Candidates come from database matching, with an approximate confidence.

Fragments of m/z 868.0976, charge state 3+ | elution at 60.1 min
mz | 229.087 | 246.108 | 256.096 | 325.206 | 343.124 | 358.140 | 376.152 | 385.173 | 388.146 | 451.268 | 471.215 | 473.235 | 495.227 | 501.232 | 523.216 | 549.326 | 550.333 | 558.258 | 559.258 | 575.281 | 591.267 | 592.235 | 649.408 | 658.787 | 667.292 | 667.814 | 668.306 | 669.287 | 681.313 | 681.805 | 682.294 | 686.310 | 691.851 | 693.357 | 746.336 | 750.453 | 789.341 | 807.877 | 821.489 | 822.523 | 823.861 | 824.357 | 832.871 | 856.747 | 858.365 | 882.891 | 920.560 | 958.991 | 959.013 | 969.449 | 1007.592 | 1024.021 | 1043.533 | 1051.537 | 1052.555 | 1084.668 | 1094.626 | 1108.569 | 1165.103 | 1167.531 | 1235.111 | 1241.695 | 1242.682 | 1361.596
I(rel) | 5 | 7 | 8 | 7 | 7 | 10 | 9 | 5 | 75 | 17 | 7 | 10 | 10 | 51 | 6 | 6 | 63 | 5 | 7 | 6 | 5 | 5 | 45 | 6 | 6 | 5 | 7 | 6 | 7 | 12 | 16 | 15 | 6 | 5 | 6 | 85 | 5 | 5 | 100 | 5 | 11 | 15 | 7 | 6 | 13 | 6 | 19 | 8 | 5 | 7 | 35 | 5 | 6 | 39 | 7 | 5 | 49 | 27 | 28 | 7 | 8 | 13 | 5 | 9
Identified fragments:
- a2+, 246.108
- b2-H2O+, 256.096
- y5++, 325.206
- int. GQGD, 358.140
- int. PDY, 376.152
- b3+, 388.146
- y3+, 451.268
- a4+, 473.235
- b4+, 501.232
- y4+, 550.333
- b5+, 558.258
- b11-NH3++, 591.267
- y5+, 649.408
- b6-H2O+, 668.306
- b6-NH3+, 669.287
- b12++, 681.313
- b6+, 686.310
- b13-NH3++, 746.336
- y6+, 750.453
- b14-H2O++, 789.341
- y7+, 821.489
- b15-H2O++, 832.871
- b8+, 858.365
- b16-NH3++, 882.891
- y8+, 920.560
- y17++, 958.991
- y9+, 1007.592
- y19++, 1051.537
- y10+, 1094.626
- y21++, 1165.103
- y11+, 1241.695
- b12+, 1361.596
Call: [Carbamidomethyl]-SENLGQGDKPDYFSSVATVVYLR (prob. 0.75)

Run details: The sample was sourced from Homo sapiens. Enzyme used for proteolysis: trypsin.